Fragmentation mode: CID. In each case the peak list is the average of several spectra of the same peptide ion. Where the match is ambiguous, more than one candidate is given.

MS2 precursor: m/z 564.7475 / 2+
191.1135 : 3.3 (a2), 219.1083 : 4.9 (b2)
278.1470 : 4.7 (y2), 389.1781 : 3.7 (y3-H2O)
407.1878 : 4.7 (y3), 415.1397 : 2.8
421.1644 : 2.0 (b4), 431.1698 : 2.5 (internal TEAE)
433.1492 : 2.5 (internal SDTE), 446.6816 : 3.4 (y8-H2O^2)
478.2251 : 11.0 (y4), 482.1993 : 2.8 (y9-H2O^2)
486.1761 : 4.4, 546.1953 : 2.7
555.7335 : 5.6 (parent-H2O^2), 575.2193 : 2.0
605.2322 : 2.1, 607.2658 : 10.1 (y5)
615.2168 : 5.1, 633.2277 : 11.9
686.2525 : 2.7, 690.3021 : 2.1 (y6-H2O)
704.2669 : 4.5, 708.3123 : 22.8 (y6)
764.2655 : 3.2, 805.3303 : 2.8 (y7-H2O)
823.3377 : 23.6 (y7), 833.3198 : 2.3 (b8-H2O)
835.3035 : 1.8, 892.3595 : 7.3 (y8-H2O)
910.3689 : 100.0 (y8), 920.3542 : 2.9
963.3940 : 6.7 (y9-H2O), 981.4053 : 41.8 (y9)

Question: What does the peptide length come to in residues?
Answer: Its length is 10 residues.

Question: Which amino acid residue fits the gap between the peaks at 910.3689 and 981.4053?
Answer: The match is alanine (A): gap 71.0364, residue mass 71.0371.

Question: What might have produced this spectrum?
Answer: FASDTEAEMK, probability 99%

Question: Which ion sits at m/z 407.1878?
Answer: m/z 407.1878 represents y3, namely the last 3 residues (EMK), charge 1+.

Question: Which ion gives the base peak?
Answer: m/z 910.3689 = y8; the last 8 residues (SDTEAEMK), charge 1+.

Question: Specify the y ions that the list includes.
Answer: y2, y3, y4, y5, y6, y7, y8 and y9.

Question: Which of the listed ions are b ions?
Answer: b2 and b4.